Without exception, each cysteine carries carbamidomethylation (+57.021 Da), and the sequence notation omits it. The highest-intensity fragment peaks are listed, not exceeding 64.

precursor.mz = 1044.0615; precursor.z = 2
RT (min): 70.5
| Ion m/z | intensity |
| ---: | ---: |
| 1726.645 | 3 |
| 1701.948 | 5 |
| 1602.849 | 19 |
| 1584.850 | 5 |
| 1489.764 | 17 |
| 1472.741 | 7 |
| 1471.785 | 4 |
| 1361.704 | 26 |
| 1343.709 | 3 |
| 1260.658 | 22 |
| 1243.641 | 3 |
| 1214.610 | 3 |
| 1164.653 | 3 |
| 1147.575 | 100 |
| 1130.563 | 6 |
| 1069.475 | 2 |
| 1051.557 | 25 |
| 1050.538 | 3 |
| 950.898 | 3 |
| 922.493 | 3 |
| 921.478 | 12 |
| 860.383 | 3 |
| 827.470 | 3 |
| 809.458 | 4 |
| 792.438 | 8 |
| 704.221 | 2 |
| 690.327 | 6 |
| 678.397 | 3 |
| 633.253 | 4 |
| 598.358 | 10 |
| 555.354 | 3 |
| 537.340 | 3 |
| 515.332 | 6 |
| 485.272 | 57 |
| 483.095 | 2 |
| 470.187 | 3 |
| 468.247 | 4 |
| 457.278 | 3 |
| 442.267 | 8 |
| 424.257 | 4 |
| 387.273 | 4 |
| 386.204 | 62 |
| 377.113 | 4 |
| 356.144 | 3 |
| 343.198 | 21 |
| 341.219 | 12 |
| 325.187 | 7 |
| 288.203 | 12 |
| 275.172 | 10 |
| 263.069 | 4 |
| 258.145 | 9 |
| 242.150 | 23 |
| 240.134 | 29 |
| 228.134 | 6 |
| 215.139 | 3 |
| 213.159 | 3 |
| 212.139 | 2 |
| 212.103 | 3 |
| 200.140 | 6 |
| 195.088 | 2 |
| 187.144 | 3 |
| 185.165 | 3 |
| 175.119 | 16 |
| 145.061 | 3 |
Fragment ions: y_1 (175.119), y_2 (288.203), y_3 (387.273), y_4 (515.332), y_5 (678.397), y_6 (792.438), y_7 (921.478), y_9 (1147.575), y_10 (1260.658), y_11 (1361.704), y_12 (1489.764), y_13 (1602.849), b_1 (145.061), b_2 (258.145), b_3 (386.204), b_4 (485.272), b_5 (598.358), b_7 (827.470), y_10-17 (1243.641), y_11-18 (1343.709), y_12-17 (1472.741), y_13-18 (1584.850), b_2-18 (240.134), b_4-17 (468.247), b_7-18 (809.458), a_4 (457.278), internal VL-28 (185.165), internal TL-28 (187.144), internal QV-28 (200.140), internal VL (213.159), internal TL (215.139), internal QV (228.134), internal LQ (242.150), internal LQT-18 (325.187), internal LQV (341.219), internal LQT (343.198), internal PEE (356.144), internal VLQT (442.267), internal PEEN (470.187), internal PEENY (633.253)
Shortlist:
1. [+43.0058]-TLQVLQTLPEENYQVLR [high, 99%]
Error: +1.2 ppm
Matched intensity: 83%
Protein match: Rho GTPase-activating protein 1 (ARHGAP1, Q07960)
Organism: Homo sapiens
Order not fixed by the main ion series: P9-E10

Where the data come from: The sample originates from Homo sapiens. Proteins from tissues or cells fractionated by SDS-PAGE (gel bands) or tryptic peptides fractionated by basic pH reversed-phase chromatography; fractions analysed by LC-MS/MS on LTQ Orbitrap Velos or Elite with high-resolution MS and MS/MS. The technique used to fragment the peptides was HCD.